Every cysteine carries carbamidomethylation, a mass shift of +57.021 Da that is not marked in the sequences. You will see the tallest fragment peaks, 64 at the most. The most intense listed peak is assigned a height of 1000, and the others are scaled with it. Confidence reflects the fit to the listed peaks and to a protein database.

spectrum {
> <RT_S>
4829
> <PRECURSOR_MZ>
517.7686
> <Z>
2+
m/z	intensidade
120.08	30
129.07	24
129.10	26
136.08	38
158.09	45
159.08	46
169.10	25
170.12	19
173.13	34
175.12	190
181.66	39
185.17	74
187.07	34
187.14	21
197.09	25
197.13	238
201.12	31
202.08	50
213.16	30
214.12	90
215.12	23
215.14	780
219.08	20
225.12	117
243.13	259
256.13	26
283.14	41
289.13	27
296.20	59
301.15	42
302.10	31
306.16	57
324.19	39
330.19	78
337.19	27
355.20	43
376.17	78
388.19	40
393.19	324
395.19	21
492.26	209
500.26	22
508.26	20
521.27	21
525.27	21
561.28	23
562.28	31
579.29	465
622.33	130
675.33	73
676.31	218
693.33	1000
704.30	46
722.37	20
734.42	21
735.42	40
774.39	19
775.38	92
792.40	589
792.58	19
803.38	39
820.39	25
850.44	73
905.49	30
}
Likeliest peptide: ELVNSVSMR
How sure: 99%
Modified residues: none; Formula: C42H75N13O15S; Calculated monoisotopic mass: 1033.5226 Da; Precursor mass error: +0.0 ppm; Intensity explained: 78%; Bonds covered: 8 of 8; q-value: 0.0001
What each peak is:
* 158.09 = y1-NH3
* 175.12 = y1
* 185.17 = int. LV-CO
* 202.08 = int. NS
* 213.16 = int. LV
* 214.12 = int. VN
* 215.14 = a2
* 219.08 = int. SM
* 225.12 = b2-H2O
* 243.13 = b2
* 283.14 = int. VNS-H2O
* 289.13 = y2-NH3
* 301.15 = int. VNS
* 306.16 = y2
* 324.19 = b3-H2O
* 376.17 = y3-NH3
* 388.19 = y7-NH3++
* 393.19 = y3
* 492.26 = y4
* 525.27 = b5-H2O
* 561.28 = y5-H2O
* 579.29 = y5
* 675.33 = y6-H2O
* 676.31 = y6-NH3
* 693.33 = y6
* 774.39 = y7-H2O
* 775.38 = y7-NH3
* 792.40 = y7
* 905.49 = y8
Likely also present: DADLGYNLR (2+), giving b2 187.07, b3 302.10, y5 622.33, y6 735.42, y7 850.44

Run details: Species of origin: Mycobacterium tuberculosis H37Rv. Proteins were subjected to digestion with trypsin. The measurements were made on Orbitrap Eclipse.